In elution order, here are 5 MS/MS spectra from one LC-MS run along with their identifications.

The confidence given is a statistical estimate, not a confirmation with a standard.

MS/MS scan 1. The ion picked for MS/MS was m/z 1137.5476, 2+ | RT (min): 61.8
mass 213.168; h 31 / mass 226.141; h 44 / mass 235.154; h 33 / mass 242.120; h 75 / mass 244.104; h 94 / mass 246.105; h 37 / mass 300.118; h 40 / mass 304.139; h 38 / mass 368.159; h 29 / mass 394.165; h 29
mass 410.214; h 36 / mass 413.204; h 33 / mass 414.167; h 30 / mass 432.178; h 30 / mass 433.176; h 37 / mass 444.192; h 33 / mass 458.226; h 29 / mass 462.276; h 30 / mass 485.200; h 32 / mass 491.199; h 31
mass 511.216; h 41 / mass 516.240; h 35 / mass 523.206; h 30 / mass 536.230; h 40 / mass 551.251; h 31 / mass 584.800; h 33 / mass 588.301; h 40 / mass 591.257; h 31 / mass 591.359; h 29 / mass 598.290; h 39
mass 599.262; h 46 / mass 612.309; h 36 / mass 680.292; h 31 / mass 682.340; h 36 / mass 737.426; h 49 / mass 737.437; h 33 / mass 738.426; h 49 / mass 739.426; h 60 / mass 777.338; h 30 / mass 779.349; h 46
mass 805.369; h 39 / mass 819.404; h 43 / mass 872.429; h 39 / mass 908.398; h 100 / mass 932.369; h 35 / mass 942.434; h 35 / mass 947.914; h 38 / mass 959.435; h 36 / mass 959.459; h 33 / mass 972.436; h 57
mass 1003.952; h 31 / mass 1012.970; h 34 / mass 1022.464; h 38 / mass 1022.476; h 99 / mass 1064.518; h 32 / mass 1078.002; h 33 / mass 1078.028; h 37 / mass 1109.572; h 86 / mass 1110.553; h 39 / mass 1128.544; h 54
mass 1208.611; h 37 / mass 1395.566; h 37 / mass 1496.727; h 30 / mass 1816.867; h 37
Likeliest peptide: DGALTGTYESAVGNAESRYVLT (high)
Bonds covered: 8 of 21
Residues whose order the peaks leave open: D1-L4, G6-Y8, S10-A11, G13-E16, S17-L21
Peak annotations:
mass 213.168; h 31; ion unknown / mass 226.141; h 44; ion unknown / mass 235.154; h 33; ion unknown / mass 242.120; h 75; ion unknown / mass 244.104; h 94; ion unknown / mass 246.105; h 37; ion unknown / mass 300.118; h 40; ion unknown / mass 304.139; h 38; ion unknown / mass 368.159; h 29; ion unknown / mass 394.165; h 29; ion unknown
mass 410.214; h 36; ion unknown / mass 413.204; h 33; ion unknown / mass 414.167; h 30; ion unknown / mass 432.178; h 30; ion unknown / mass 433.176; h 37; ion unknown / mass 444.192; h 33; ion unknown / mass 458.226; h 29; ion b5 / mass 462.276; h 30; ion unknown / mass 485.200; h 32; ion unknown / mass 491.199; h 31; ion unknown
mass 511.216; h 41; ion unknown / mass 516.240; h 35; ion unknown / mass 523.206; h 30; ion unknown / mass 536.230; h 40; ion unknown / mass 551.251; h 31; ion unknown / mass 584.800; h 33; ion unknown / mass 588.301; h 40; ion unknown / mass 591.257; h 31; ion unknown / mass 591.359; h 29; ion unknown / mass 598.290; h 39; ion b7-H2O
mass 599.262; h 46; ion unknown / mass 612.309; h 36; ion unknown / mass 680.292; h 31; ion unknown / mass 682.340; h 36; ion unknown / mass 737.426; h 49; ion unknown / mass 737.437; h 33; ion unknown / mass 738.426; h 49; ion y6 / mass 739.426; h 60; ion unknown / mass 777.338; h 30; ion unknown / mass 779.349; h 46; ion b8
mass 805.369; h 39; ion unknown / mass 819.404; h 43; ion unknown / mass 872.429; h 39; ion unknown / mass 908.398; h 100; ion b9 / mass 932.369; h 35; ion unknown / mass 942.434; h 35; ion unknown / mass 947.914; h 38; ion unknown / mass 959.435; h 36; ion unknown / mass 959.459; h 33; ion y18²⁺ / mass 972.436; h 57; ion unknown
mass 1003.952; h 31; ion unknown / mass 1012.970; h 34; ion b20-NH3²⁺ / mass 1022.464; h 38; ion unknown / mass 1022.476; h 99; ion unknown / mass 1064.518; h 32; ion unknown / mass 1078.002; h 33; ion unknown / mass 1078.028; h 37; ion b21²⁺ / mass 1109.572; h 86; ion y10 / mass 1110.553; h 39; ion unknown / mass 1128.544; h 54; ion parent-H2O²⁺
mass 1208.611; h 37; ion y11 / mass 1395.566; h 37; ion unknown / mass 1496.727; h 30; ion unknown / mass 1816.867; h 37; ion y17

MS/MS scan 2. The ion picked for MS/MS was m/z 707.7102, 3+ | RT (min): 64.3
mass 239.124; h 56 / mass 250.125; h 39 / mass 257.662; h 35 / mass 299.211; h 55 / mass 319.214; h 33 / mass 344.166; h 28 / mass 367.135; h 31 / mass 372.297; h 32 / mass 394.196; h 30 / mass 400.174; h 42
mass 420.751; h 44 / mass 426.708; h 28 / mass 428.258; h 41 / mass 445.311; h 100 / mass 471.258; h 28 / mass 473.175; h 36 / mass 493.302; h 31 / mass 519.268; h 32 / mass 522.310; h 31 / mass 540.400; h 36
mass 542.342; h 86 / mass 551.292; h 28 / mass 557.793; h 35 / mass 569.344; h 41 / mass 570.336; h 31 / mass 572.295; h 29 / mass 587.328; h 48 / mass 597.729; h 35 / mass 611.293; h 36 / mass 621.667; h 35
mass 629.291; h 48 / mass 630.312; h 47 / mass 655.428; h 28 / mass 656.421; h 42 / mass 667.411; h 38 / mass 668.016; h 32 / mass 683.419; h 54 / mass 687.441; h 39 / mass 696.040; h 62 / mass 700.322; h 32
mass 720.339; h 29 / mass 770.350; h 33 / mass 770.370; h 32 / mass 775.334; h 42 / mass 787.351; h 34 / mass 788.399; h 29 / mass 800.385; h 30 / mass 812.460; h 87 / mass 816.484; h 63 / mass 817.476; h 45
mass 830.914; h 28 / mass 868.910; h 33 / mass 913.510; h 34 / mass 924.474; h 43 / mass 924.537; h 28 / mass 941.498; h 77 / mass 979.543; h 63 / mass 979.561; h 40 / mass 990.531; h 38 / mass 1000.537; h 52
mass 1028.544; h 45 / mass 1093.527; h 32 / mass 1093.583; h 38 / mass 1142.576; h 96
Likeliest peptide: DKVRALEESNYELEGKIK (very high)
Bonds covered: 9 of 17
Residues whose order the peaks leave open: D1-A5, L13-E14, G15-K18
Peak annotations:
mass 239.124; h 56; ion unknown / mass 250.125; h 39; ion unknown / mass 257.662; h 35; ion unknown / mass 299.211; h 55; ion unknown / mass 319.214; h 33; ion unknown / mass 344.166; h 28; ion unknown / mass 367.135; h 31; ion unknown / mass 372.297; h 32; ion unknown / mass 394.196; h 30; ion unknown / mass 400.174; h 42; ion unknown
mass 420.751; h 44; ion unknown / mass 426.708; h 28; ion unknown / mass 428.258; h 41; ion unknown / mass 445.311; h 100; ion y4 / mass 471.258; h 28; ion b8²⁺ / mass 473.175; h 36; ion unknown / mass 493.302; h 31; ion unknown / mass 519.268; h 32; ion unknown / mass 522.310; h 31; ion unknown / mass 540.400; h 36; ion unknown
mass 542.342; h 86; ion a5 / mass 551.292; h 28; ion unknown / mass 557.793; h 35; ion unknown / mass 569.344; h 41; ion unknown / mass 570.336; h 31; ion b5 / mass 572.295; h 29; ion unknown / mass 587.328; h 48; ion unknown / mass 597.729; h 35; ion unknown / mass 611.293; h 36; ion unknown / mass 621.667; h 35; ion unknown
mass 629.291; h 48; ion unknown / mass 630.312; h 47; ion unknown / mass 655.428; h 28; ion a6 / mass 656.421; h 42; ion unknown / mass 667.411; h 38; ion unknown / mass 668.016; h 32; ion unknown / mass 683.419; h 54; ion b6 / mass 687.441; h 39; ion y6 / mass 696.040; h 62; ion unknown / mass 700.322; h 32; ion unknown
mass 720.339; h 29; ion unknown / mass 770.350; h 33; ion unknown / mass 770.370; h 32; ion unknown / mass 775.334; h 42; ion unknown / mass 787.351; h 34; ion unknown / mass 788.399; h 29; ion unknown / mass 800.385; h 30; ion unknown / mass 812.460; h 87; ion b7 / mass 816.484; h 63; ion y7 / mass 817.476; h 45; ion unknown
mass 830.914; h 28; ion unknown / mass 868.910; h 33; ion unknown / mass 913.510; h 34; ion a8 / mass 924.474; h 43; ion b8-NH3 / mass 924.537; h 28; ion unknown / mass 941.498; h 77; ion b8 / mass 979.543; h 63; ion y8 / mass 979.561; h 40; ion unknown / mass 990.531; h 38; ion unknown / mass 1000.537; h 52; ion a9
mass 1028.544; h 45; ion b9 / mass 1093.527; h 32; ion unknown / mass 1093.583; h 38; ion y9 / mass 1142.576; h 96; ion b10

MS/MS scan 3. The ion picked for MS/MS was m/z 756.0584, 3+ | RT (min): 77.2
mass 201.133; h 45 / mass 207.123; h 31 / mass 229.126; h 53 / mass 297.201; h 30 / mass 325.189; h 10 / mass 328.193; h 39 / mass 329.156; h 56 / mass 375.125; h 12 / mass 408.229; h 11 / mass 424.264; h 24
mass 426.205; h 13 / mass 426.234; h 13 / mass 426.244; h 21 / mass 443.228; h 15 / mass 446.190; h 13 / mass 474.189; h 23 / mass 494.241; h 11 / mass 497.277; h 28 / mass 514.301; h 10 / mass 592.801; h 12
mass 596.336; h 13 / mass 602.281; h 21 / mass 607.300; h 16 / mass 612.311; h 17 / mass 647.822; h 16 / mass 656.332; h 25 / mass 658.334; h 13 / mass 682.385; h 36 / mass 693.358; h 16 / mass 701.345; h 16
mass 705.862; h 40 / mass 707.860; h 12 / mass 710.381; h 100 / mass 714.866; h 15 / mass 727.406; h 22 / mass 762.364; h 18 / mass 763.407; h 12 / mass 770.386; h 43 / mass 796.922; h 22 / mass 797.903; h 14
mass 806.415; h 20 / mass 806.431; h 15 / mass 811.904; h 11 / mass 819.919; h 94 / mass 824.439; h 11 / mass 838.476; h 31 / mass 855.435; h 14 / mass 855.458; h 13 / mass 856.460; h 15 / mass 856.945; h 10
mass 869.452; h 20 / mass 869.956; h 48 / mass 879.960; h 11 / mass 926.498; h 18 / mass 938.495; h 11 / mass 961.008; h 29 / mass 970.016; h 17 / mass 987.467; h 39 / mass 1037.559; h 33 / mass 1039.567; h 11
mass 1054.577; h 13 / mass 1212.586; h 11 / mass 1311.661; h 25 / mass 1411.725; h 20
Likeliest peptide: DLVPAKEANVKC[+45.9877]PQVVISFY (high)
Peak annotations:
mass 201.133; h 45; ion unknown / mass 207.123; h 31; ion unknown / mass 229.126; h 53; ion unknown / mass 297.201; h 30; ion unknown / mass 325.189; h 10; ion int. PQV / mass 328.193; h 39; ion unknown / mass 329.156; h 56; ion unknown / mass 375.125; h 12; ion unknown / mass 408.229; h 11; ion unknown / mass 424.264; h 24; ion unknown
mass 426.205; h 13; ion unknown / mass 426.234; h 13; ion int. PAKE / mass 426.244; h 21; ion unknown / mass 443.228; h 15; ion unknown / mass 446.190; h 13; ion unknown / mass 474.189; h 23; ion unknown / mass 494.241; h 11; ion unknown / mass 497.277; h 28; ion unknown / mass 514.301; h 10; ion unknown / mass 592.801; h 12; ion unknown
mass 596.336; h 13; ion unknown / mass 602.281; h 21; ion unknown / mass 607.300; h 16; ion unknown / mass 612.311; h 17; ion unknown / mass 647.822; h 16; ion unknown / mass 656.332; h 25; ion y11-NH3²⁺ / mass 658.334; h 13; ion unknown / mass 682.385; h 36; ion unknown / mass 693.358; h 16; ion unknown / mass 701.345; h 16; ion unknown
mass 705.862; h 40; ion unknown / mass 707.860; h 12; ion unknown / mass 710.381; h 100; ion unknown / mass 714.866; h 15; ion unknown / mass 727.406; h 22; ion y6 / mass 762.364; h 18; ion unknown / mass 763.407; h 12; ion unknown / mass 770.386; h 43; ion b14²⁺ / mass 796.922; h 22; ion unknown / mass 797.903; h 14; ion unknown
mass 806.415; h 20; ion unknown / mass 806.431; h 15; ion b8-H2O / mass 811.904; h 11; ion unknown / mass 819.919; h 94; ion b15²⁺ / mass 824.439; h 11; ion unknown / mass 838.476; h 31; ion unknown / mass 855.435; h 14; ion unknown / mass 855.458; h 13; ion y7 / mass 856.460; h 15; ion unknown / mass 856.945; h 10; ion unknown
mass 869.452; h 20; ion b16²⁺ / mass 869.956; h 48; ion unknown / mass 879.960; h 11; ion unknown / mass 926.498; h 18; ion unknown / mass 938.495; h 11; ion b9 / mass 961.008; h 29; ion b18-NH3²⁺ / mass 970.016; h 17; ion unknown / mass 987.467; h 39; ion unknown / mass 1037.559; h 33; ion b10 / mass 1039.567; h 11; ion unknown
mass 1054.577; h 13; ion unknown / mass 1212.586; h 11; ion y10-NH3 / mass 1311.661; h 25; ion unknown / mass 1411.725; h 20; ion unknown

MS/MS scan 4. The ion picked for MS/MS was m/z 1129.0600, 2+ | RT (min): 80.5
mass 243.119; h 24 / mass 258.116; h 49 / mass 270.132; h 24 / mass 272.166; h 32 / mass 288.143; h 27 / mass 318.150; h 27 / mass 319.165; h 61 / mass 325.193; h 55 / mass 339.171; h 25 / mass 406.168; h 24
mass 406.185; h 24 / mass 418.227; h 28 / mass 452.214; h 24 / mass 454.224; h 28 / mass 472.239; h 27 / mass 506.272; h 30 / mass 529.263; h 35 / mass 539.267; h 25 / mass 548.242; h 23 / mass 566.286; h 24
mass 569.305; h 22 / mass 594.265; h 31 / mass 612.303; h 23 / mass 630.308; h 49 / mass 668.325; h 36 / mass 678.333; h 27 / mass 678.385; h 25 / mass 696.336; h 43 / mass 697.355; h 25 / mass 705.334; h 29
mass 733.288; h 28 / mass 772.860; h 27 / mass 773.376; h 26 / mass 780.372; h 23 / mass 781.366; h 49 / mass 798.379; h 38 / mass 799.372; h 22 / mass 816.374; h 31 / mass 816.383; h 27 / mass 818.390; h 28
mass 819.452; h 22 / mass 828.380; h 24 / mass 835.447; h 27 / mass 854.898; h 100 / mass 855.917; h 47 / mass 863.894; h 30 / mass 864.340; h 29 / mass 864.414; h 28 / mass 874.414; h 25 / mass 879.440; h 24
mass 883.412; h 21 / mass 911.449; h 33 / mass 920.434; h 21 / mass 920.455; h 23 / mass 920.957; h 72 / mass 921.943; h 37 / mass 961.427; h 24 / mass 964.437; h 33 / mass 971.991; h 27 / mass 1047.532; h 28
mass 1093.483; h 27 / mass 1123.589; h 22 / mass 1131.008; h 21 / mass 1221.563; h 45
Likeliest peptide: EAGITGTWYNQLGSTFIVTAGA (high)
Bonds covered: 9 of 21
Residues whose order the peaks leave open: E1-T5, Y9-N10, L12-T15, F16-I17, T19-A22
Peak annotations:
mass 243.119; h 24; ion unknown / mass 258.116; h 49; ion unknown / mass 270.132; h 24; ion unknown / mass 272.166; h 32; ion unknown / mass 288.143; h 27; ion unknown / mass 318.150; h 27; ion unknown / mass 319.165; h 61; ion y4 / mass 325.193; h 55; ion unknown / mass 339.171; h 25; ion unknown / mass 406.168; h 24; ion int. YNQ
mass 406.185; h 24; ion unknown / mass 418.227; h 28; ion y5 / mass 452.214; h 24; ion unknown / mass 454.224; h 28; ion b5-H2O / mass 472.239; h 27; ion b5 / mass 506.272; h 30; ion unknown / mass 529.263; h 35; ion b6 / mass 539.267; h 25; ion unknown / mass 548.242; h 23; ion unknown / mass 566.286; h 24; ion unknown
mass 569.305; h 22; ion unknown / mass 594.265; h 31; ion unknown / mass 612.303; h 23; ion b7-H2O / mass 630.308; h 49; ion b7 / mass 668.325; h 36; ion unknown / mass 678.333; h 27; ion unknown / mass 678.385; h 25; ion y7 / mass 696.336; h 43; ion unknown / mass 697.355; h 25; ion unknown / mass 705.334; h 29; ion unknown
mass 733.288; h 28; ion unknown / mass 772.860; h 27; ion unknown / mass 773.376; h 26; ion unknown / mass 780.372; h 23; ion unknown / mass 781.366; h 49; ion unknown / mass 798.379; h 38; ion b8-H2O / mass 799.372; h 22; ion unknown / mass 816.374; h 31; ion unknown / mass 816.383; h 27; ion b8 / mass 818.390; h 28; ion unknown
mass 819.452; h 22; ion unknown / mass 828.380; h 24; ion unknown / mass 835.447; h 27; ion unknown / mass 854.898; h 100; ion unknown / mass 855.917; h 47; ion unknown / mass 863.894; h 30; ion unknown / mass 864.340; h 29; ion unknown / mass 864.414; h 28; ion unknown / mass 874.414; h 25; ion unknown / mass 879.440; h 24; ion unknown
mass 883.412; h 21; ion unknown / mass 911.449; h 33; ion unknown / mass 920.434; h 21; ion unknown / mass 920.455; h 23; ion unknown / mass 920.957; h 72; ion unknown / mass 921.943; h 37; ion unknown / mass 961.427; h 24; ion b9-H2O / mass 964.437; h 33; ion unknown / mass 971.991; h 27; ion unknown / mass 1047.532; h 28; ion unknown
mass 1093.483; h 27; ion b10 / mass 1123.589; h 22; ion unknown / mass 1131.008; h 21; ion unknown / mass 1221.563; h 45; ion b11

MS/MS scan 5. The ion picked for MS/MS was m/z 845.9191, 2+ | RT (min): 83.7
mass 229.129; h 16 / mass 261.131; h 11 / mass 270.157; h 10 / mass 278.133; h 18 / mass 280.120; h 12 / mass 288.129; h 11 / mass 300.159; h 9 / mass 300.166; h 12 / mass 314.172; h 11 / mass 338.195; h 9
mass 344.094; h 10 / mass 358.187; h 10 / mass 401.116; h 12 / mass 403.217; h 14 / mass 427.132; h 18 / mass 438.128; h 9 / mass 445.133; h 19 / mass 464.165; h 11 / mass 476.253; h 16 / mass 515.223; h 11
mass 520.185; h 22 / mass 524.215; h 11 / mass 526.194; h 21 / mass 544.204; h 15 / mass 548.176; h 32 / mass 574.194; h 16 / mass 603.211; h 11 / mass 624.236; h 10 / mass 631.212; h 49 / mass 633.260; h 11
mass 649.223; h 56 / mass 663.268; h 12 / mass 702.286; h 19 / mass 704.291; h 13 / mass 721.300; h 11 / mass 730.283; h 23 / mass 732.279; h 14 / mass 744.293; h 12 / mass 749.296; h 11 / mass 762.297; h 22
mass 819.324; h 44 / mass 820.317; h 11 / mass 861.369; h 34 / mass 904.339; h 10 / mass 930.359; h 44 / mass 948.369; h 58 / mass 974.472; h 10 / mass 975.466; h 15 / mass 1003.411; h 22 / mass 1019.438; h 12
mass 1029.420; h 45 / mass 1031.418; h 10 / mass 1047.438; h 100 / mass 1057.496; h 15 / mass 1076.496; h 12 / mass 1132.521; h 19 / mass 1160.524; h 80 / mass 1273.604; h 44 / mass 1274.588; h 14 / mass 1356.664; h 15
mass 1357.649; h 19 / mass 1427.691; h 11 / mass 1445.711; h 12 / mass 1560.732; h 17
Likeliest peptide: DALGFC[+45.9877]GHTVILTANL (high)
Peak annotations:
mass 229.129; h 16; ion unknown / mass 261.131; h 11; ion unknown / mass 270.157; h 10; ion unknown / mass 278.133; h 18; ion unknown / mass 280.120; h 12; ion unknown / mass 288.129; h 11; ion unknown / mass 300.159; h 9; ion b3 / mass 300.166; h 12; ion unknown / mass 314.172; h 11; ion unknown / mass 338.195; h 9; ion unknown
mass 344.094; h 10; ion unknown / mass 358.187; h 10; ion unknown / mass 401.116; h 12; ion unknown / mass 403.217; h 14; ion unknown / mass 427.132; h 18; ion unknown / mass 438.128; h 9; ion unknown / mass 445.133; h 19; ion int. C[+45.9877]GHT / mass 464.165; h 11; ion unknown / mass 476.253; h 16; ion unknown / mass 515.223; h 11; ion b10-H2O²⁺
mass 520.185; h 22; ion unknown / mass 524.215; h 11; ion unknown / mass 526.194; h 21; ion unknown / mass 544.204; h 15; ion unknown / mass 548.176; h 32; ion unknown / mass 574.194; h 16; ion unknown / mass 603.211; h 11; ion unknown / mass 624.236; h 10; ion unknown / mass 631.212; h 49; ion unknown / mass 633.260; h 11; ion unknown
mass 649.223; h 56; ion unknown / mass 663.268; h 12; ion unknown / mass 702.286; h 19; ion unknown / mass 704.291; h 13; ion unknown / mass 721.300; h 11; ion unknown / mass 730.283; h 23; ion unknown / mass 732.279; h 14; ion unknown / mass 744.293; h 12; ion unknown / mass 749.296; h 11; ion unknown / mass 762.297; h 22; ion unknown
mass 819.324; h 44; ion unknown / mass 820.317; h 11; ion unknown / mass 861.369; h 34; ion unknown / mass 904.339; h 10; ion unknown / mass 930.359; h 44; ion b9-H2O / mass 948.369; h 58; ion b9 / mass 974.472; h 10; ion unknown / mass 975.466; h 15; ion unknown / mass 1003.411; h 22; ion unknown / mass 1019.438; h 12; ion a10
mass 1029.420; h 45; ion b10-H2O / mass 1031.418; h 10; ion unknown / mass 1047.438; h 100; ion b10 / mass 1057.496; h 15; ion unknown / mass 1076.496; h 12; ion unknown / mass 1132.521; h 19; ion a11 / mass 1160.524; h 80; ion b11 / mass 1273.604; h 44; ion b12 / mass 1274.588; h 14; ion unknown / mass 1356.664; h 15; ion unknown
mass 1357.649; h 19; ion unknown / mass 1427.691; h 11; ion b14-H2O / mass 1445.711; h 12; ion unknown / mass 1560.732; h 17; ion unknown

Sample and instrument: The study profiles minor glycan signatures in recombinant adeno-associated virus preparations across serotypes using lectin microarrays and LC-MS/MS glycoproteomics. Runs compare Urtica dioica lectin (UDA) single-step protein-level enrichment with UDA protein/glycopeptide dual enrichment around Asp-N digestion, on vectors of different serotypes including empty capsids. Sample details: organism: adeno-associated virus (recombinant vector); strain: AAV serotype 5; material: purified recombinant AAV vector preparation. Proteins were cut into peptides with Asp-N. Acquired on timsTOF fleX MALDI-2.